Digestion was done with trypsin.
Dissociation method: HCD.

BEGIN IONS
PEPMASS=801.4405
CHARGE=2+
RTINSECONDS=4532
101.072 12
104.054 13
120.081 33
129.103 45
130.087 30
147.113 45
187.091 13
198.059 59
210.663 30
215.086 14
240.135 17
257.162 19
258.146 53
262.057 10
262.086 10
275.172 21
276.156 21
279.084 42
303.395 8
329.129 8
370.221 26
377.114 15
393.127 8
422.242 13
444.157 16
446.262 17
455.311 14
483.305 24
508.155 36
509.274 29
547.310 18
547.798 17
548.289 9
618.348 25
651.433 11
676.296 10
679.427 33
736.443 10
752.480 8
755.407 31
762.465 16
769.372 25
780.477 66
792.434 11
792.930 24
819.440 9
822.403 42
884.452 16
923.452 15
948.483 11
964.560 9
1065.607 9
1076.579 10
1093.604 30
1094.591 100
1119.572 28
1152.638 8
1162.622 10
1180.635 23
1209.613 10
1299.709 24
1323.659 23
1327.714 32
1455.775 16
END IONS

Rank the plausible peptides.
VGGRIPVTPSESFQK
Probability: 0.99
Runners-up: none found

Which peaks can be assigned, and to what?
147.11 y1+; 275.17 y2+; 422.24 y3+; 509.27 y4+; 822.40 y7+; 923.45 y8+; 1119.57 y10+; 370.22 b4+; 483.31 b5+; 679.43 b7+; 780.48 b8+; 964.56 b10+; 1093.60 b11+; 547.31 b11++; 1180.64 b12+; 1327.71 b13+; 1455.78 b14+; 130.09 y1-NH3+; 257.16 y2-H2O+; 258.15 y2-NH3+; 762.47 b8-H2O+; 1076.58 b11-NH3+; 1162.62 b12-H2O+; 129.10 a2+; 455.31 a5+; 651.43 a7+; 752.48 a8+; 1065.61 a11+; 1152.64 a12+; 1299.71 a13+; 792.43 precursor-H2O++; 792.93 precursor-NH3++; 676.30 int(PSESFQ); 101.07 Q immonium; 120.08 F immonium
Likely co-fragmented peptide: M(+15.99)MNDPLEHATGIEK, charge 2, m/z 801.37; its peaks: 276.16 y2+; 279.08 b2+; 393.13 b3+; 446.26 y4+; 508.16 b4+; 618.35 y6+; 755.41 y7+; 884.45 y8+; 1094.59 y10+; 1209.61 y11+; 1323.66 y12+